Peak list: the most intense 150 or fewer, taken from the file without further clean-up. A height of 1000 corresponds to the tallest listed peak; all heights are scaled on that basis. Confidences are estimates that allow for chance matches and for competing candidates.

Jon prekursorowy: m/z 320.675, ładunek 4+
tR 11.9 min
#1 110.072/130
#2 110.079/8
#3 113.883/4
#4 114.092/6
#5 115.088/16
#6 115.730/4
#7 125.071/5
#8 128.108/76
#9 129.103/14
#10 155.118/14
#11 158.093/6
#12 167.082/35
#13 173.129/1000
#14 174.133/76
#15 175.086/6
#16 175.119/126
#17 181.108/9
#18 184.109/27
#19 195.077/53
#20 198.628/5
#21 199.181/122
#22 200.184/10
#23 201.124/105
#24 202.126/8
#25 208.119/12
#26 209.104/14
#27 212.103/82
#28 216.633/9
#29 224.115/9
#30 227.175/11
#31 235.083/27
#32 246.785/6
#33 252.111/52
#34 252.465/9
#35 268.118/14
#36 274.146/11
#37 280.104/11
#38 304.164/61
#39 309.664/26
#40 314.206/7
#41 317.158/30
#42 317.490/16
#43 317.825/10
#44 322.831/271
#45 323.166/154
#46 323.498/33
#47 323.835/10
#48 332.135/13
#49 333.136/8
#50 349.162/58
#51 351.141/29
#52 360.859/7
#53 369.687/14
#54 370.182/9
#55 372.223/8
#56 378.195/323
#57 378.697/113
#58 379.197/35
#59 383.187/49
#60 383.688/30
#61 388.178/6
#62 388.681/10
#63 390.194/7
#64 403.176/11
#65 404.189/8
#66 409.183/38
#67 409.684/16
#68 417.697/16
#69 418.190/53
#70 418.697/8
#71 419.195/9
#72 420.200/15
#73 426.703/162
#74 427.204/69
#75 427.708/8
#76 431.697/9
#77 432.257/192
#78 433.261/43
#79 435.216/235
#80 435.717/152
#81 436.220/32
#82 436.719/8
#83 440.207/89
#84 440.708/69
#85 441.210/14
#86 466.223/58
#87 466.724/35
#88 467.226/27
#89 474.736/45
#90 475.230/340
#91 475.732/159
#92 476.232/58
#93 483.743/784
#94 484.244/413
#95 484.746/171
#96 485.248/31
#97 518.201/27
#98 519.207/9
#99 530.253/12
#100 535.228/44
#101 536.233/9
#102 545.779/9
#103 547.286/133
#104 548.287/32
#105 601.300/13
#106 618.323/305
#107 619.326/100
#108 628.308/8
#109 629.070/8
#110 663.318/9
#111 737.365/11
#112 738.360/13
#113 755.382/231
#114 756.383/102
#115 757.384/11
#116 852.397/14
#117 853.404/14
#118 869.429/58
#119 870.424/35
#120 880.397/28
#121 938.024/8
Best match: SIIPNHADKER
Conf.: 99%
Modifications: none; Formula: C54H90N18O18; Intensity explained: 86%; Backbone bonds with an ion: 9 of 10
Identified fragments: y1 (175.12), y2 (304.16), y3 (432.26), y3²⁺ (216.63), y4 (547.29), y4²⁺ (274.15), y5 (618.32), y5²⁺ (309.66), y6 (755.38), y6²⁺ (378.20), y6³⁺ (252.47), y7 (869.43), y7²⁺ (435.22), y8²⁺ (483.74), y8³⁺ (322.83), b2 (201.12), b3 (314.21), y1-NH3 (158.09), y3-NH3²⁺ (208.12), y4-NH3 (530.25), y5-NH3 (601.30), y6-H2O (737.37), y6-NH3 (738.36), y7-NH3 (852.40), y7-NH3²⁺ (426.70), y8-H2O²⁺ (474.74), y8-NH3²⁺ (475.23), a2 (173.13), internal HA-CO (181.11), internal PN-CO (184.11), internal II-CO (199.18), internal HA (209.10), internal PN (212.10), internal NH-CO (224.12), internal II (227.18), internal NH (252.11), internal PNH (349.16), internal PNHA (420.20), internal PNHAD (535.23), immonium H (110.07), a2 isotope (174.13), internal II-CO isotope (200.18), b2 isotope (202.13), y8³⁺ isotope (323.17), y8³⁺ 2nd isotope (323.50), y8³⁺ 3rd isotope (323.84), y6²⁺ isotope (378.70), y6²⁺ 2nd isotope (379.20), y7-NH3²⁺ isotope (427.20), y7-NH3²⁺ 2nd isotope (427.71), y3 isotope (433.26), y7²⁺ isotope (435.72), y7²⁺ 2nd isotope (436.22), y7²⁺ 3rd isotope (436.72), y8-NH3²⁺ isotope (475.73), y8-NH3²⁺ 2nd isotope (476.23), y8²⁺ isotope (484.24), y8²⁺ 2nd isotope (484.75), y8²⁺ 3rd isotope (485.25), internal PNHAD isotope (536.23), y4 isotope (548.29), y5 isotope (619.33), y6 isotope (756.38), y6 2nd isotope (757.38), y7-NH3 isotope (853.40)

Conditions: The sample was obtained from Homo sapiens. The proteins underwent trypsin digestion. Fragmentation was carried out by HCD.